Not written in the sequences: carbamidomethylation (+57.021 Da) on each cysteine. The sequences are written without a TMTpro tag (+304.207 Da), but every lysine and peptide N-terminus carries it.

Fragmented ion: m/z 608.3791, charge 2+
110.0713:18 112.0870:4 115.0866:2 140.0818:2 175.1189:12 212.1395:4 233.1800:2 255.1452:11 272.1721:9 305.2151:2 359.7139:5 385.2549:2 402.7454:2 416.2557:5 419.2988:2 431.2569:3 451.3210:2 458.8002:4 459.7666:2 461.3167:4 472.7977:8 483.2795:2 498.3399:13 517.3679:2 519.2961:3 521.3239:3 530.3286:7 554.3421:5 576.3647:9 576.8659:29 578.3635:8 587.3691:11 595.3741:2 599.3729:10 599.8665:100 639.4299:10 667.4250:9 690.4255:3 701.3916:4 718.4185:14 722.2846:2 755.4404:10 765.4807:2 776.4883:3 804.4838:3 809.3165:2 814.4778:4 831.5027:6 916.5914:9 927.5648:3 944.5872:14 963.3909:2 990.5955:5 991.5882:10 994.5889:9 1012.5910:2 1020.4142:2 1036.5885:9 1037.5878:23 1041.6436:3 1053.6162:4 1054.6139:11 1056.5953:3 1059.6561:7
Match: RGAEILPR, probable, 95%
Molecular formula: C47[13C]7H95N15[15N]2O14; Mass error: +1.4 ppm; Intensity explained: 52%; Cleavages seen: 5 of 7; Protein match: Unconventional myosin-VI (Myo6, Q64331); Position in protein: 1217-1224; Order not fixed by the main ion series: G2-E4
Interpreted peaks:
p-NH3^2: 599.87
b4: 718.42
b6: 944.59
y4: 498.34
y1: 175.12
y2-NH3: 255.15
y7: 755.44
p-H2O^2: 599.37
a6: 916.59
y2: 272.17
b6^2: 472.80
b5: 831.50
b4^2: 359.71
b5^2: 416.26
b5-NH3: 814.48
immonium R-NH3: 112.09
b1: 461.32
b4-NH3: 701.39
b6-NH3: 927.56
a4: 690.43
b7: 1041.64
b7^2: 521.32
y3: 385.25
cleaved tag: 305.22

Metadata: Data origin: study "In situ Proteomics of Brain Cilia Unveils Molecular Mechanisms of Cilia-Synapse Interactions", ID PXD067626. Organism of origin: Mus musculus. Sample details: extract: streptavidin-enriched biotinylated proteins; fraction: fraction 1. Digestion: trypsin. The data were collected using HCD fragmentation.